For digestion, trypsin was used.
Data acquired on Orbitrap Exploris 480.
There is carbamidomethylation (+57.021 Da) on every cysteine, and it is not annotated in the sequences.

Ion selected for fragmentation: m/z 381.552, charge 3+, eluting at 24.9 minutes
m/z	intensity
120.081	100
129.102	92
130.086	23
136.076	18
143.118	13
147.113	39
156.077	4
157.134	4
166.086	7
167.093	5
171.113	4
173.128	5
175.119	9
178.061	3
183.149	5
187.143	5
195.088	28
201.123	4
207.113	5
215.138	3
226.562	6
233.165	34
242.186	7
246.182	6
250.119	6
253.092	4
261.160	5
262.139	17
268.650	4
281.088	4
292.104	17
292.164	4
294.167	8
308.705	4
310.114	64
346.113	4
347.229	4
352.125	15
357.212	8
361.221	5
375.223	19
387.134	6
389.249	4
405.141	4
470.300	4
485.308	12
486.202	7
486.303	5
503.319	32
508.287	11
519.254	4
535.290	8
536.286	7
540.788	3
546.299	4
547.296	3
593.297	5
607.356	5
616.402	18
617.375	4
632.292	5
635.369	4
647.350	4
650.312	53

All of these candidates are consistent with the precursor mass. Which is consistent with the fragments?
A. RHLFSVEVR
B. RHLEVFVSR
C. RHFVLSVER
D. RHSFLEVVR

RHLEVFVSR, candidate B.

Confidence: 99%
Peak labels: 120.081 = imm(F), 175.119 = y1, 268.650 = b4^2, 294.167 = b2, 361.221 = y3, 508.287 = y4, 607.356 = y5